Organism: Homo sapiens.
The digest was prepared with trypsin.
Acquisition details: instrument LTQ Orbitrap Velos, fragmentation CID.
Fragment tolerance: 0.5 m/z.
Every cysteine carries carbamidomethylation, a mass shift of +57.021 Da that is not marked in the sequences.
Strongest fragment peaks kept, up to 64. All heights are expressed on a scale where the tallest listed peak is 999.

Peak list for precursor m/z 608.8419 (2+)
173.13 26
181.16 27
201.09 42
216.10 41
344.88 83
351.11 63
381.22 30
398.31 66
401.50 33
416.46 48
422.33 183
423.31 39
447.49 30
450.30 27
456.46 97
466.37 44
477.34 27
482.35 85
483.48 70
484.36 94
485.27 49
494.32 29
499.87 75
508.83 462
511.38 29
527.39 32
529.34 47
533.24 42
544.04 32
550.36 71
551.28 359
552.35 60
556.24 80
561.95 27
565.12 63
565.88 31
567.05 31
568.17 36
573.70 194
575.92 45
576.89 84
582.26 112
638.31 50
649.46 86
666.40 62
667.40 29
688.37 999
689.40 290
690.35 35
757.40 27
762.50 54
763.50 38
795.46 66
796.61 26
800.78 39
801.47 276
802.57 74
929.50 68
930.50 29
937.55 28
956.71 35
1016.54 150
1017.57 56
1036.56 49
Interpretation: SLSQIHEAAVR(+6.02)
Reliability: 99%
Formula: C45[13C]6H87N17O17 | Intensity explained: 67% | Backbone bonds with an ion: 8 of 10 | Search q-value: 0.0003 | Organism: Homo sapiens
Interpreted peaks: a(2) (173.13), y(1) (181.16), b(2) (201.09), y(6)^2 (344.88), y(4) (422.33), y(4) isotope (423.31), y(8)-18^2 (456.46), y(9)^2 (508.83), b(5) (529.34), y(5)-18 (533.24), y(5) (551.28), y(5) isotope (552.35), a(6) (638.31), b(6)-17 (649.46), b(6) (666.40), b(6) isotope (667.40), y(6) (688.37), y(6) isotope (689.40), b(7) (795.46), b(7) isotope (796.61), y(7) (801.47), y(7) isotope (802.57), y(8) (929.50), y(8) isotope (930.50), b(9) (937.55), y(9) (1016.54), y(9) isotope (1017.57), b(10) (1036.56)